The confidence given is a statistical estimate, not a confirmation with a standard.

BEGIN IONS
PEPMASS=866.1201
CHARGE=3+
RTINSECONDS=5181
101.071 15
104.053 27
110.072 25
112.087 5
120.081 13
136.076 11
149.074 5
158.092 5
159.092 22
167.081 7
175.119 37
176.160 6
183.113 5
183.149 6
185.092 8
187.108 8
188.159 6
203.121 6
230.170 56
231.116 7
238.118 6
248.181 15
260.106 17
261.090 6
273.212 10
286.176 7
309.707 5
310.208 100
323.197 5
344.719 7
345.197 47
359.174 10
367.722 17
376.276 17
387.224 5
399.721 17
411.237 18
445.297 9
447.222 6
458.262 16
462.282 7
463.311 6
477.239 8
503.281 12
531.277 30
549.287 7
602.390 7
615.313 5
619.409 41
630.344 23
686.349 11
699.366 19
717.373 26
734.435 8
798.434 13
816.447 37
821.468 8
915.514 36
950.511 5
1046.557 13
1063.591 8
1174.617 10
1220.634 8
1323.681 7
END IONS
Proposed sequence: (+229.16)-DWVSVVMQVMELESN(+0.98)SK(+229.16)R
Chance of being right: 99%
Modified residues: a TMT 6/10/11-plex tag on the N-terminus, deamidation on N15 and a TMT 6/10/11-plex tag on K17 | Elemental formula: C107[13C]8H188N26[15N]2O35S2 | Theoretical neutral mass: 2595.3442 Da | Precursor mass error: -2.2 ppm | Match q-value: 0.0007 | From protein: Angiopoietin-related protein 7 (ANGPTL7, O43827) | Position in protein: 73-90 | Organism: Homo sapiens | Precursor neutral mass: 2595.338 Da | Order taken from the database: M10-E11, S16-K17
Peak assignments: 101.071 immonium Q; 104.053 immonium M; 112.087 immonium R-NH3; 158.092 y1-NH3; 159.092 immonium W; 175.119 y1; 187.108 internal VS; 203.121 internal VM-CO; 230.170 intact tag; 231.116 internal VM; 260.106 internal MQ; 261.090 internal ME; 286.176 internal VSV; 310.208 y3²⁺; 345.197 b1; 359.174 internal VMQ; 367.722 y4²⁺; 411.237 y5²⁺; 445.297 internal SK(+229.16); 503.281 a2; 531.277 b2; 619.409 y3; 630.344 b3; 699.366 b4-H2O; 717.373 b4; 734.435 y4; 798.434 b5-H2O; 816.447 b5; 821.468 y5; 915.514 b6; 950.511 y6; 1046.557 b7; 1063.591 y7; 1174.617 b8; 1323.681 y9

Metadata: In terms of species, the sample is from Homo sapiens. Experimental condition: run type: fraction series; material: corneal stroma tissue (surgical lenticule); clinical group: myopia; tmt channels: low myopia (3 pools) and high myopia (3 pools); fraction: fraction 14. Proteins were digested with trypsin. Acquired on Q Exactive with HCD.